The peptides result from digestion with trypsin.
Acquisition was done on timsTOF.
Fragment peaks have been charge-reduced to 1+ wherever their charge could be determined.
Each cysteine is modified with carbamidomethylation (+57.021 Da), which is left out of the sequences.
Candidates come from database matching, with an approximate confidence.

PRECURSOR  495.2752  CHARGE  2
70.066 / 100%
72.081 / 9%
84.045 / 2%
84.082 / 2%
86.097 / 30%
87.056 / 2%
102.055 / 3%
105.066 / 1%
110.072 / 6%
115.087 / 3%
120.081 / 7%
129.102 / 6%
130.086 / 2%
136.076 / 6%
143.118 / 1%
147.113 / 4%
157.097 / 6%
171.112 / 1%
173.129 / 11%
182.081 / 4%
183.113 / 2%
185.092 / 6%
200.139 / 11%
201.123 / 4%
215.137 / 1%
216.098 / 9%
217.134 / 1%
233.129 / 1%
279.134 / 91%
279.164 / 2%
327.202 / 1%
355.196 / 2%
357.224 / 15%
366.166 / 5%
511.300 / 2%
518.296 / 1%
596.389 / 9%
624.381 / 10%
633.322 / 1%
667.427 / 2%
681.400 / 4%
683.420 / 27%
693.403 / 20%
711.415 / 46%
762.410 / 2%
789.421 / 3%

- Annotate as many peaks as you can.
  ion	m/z
immonium P	70.066
immonium L/I	86.097
immonium Y	136.076
internal-GL-CO	143.118
internal-SP-CO	157.097
internal-GL	171.112
a2+	173.129
y1+	182.081
b2-H2O+	183.113
internal-SP	185.092
b2+	201.123
y2+	279.134
internal-PGLS	355.196
b3+	357.224
y3+	366.166
b5+	511.300
a6+	596.389
b6+	624.381
y6+	633.322
a7+	683.420
b7-H2O+	693.403
b7+	711.415
y7+	789.421

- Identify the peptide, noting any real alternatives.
  SIRPGLSPY (confidence 0.99)

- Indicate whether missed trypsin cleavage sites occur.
  Zero missed sites.

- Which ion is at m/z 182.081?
  m/z 182.081 is assigned as y1+, that is, the last residue (Y), charge 1+.

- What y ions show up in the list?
  y1, y2, y3, y6 and y7.

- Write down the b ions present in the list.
  b2, b3, b5, b6 and b7.